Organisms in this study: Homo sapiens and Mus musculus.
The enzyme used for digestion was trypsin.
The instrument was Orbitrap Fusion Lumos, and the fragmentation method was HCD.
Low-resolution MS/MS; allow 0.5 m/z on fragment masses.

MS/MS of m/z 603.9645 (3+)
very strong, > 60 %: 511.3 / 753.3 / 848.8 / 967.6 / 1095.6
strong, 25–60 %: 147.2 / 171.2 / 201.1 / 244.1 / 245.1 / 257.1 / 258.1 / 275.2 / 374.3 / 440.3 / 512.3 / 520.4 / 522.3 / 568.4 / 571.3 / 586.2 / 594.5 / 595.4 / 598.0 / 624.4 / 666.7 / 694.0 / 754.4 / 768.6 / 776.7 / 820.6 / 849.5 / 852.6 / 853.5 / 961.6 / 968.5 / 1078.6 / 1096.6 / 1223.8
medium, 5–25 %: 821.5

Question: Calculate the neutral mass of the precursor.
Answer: 1808.872 Da, which is the difference m/z − 1.00728 multiplied by 3.

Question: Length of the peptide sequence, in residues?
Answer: 15 residues.

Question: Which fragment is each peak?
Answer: 147.2 y1 | 275.2 y2 | 374.3 y3 | 511.3 y4 | 624.4 y5 | 753.3 y6 | 852.6 y7 | 967.6 y8 | 1095.6 y9 | 1223.8 y10 | 776.7 y12^2 | 820.6 y13^2 | 848.8 y14^2 | 171.2 b2 | 258.1 b3 | 768.6 b13^2 | 257.1 y2-H2O | 520.4 b9-H2O^2 | 598.0 parent-H2O^3 | 512.3 y4 iso1 | 754.4 y6 iso1 | 853.5 y7 iso1 | 968.5 y8 iso1 | 1096.6 y9 iso1

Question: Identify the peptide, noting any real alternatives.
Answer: IGSC(+125.05)TQQDVELHVQK
Est. probability: 0.99

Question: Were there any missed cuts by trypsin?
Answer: None present.

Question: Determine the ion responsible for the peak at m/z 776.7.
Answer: The ion y12^2 gives the peak at m/z 776.7; it corresponds to the last 12 residues (CTQQDVELHVQK), charge 2+.

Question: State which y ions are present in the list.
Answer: y1, y2, y3, y4, y5, y6, y7, y8, y9, y10, y12, y13 and y14.